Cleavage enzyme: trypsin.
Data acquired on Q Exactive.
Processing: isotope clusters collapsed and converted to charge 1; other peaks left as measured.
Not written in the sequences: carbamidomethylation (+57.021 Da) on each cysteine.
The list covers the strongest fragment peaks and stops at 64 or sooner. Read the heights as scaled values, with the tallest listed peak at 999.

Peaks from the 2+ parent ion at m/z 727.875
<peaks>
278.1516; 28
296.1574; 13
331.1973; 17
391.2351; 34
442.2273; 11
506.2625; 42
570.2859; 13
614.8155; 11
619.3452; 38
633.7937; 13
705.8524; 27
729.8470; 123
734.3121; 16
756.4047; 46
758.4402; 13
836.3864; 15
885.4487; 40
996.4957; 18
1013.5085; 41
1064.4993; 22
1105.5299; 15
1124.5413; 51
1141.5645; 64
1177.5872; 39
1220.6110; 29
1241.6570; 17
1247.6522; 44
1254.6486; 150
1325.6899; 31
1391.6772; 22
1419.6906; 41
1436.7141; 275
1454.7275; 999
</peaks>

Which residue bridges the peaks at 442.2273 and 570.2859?
A gap of 128.0586 fits glutamine (Q), residue mass 128.0586.

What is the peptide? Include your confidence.
EALQQEHLDLMK
Estimated probability: 99%
Could also be: -

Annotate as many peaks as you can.
y2 +MK at 278.1516; y3 +L at 391.2351; y4 +D at 506.2625; y5 +L at 619.3452; y6 +H at 756.4047; y7 +E at 885.4487; y8 +Q at 1013.5085; y9 +Q at 1141.5645; y10 +L at 1254.6486; y11 +A at 1325.6899; b4 at 442.2273; b5 +Q at 570.2859; b7 +EH at 836.3864; b9 +LD at 1064.4993; b10 +L at 1177.5872; y9-NH3 at 1124.5413; b3-H2O at 296.1574; p at 1454.7275

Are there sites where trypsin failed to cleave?
Zero missed sites.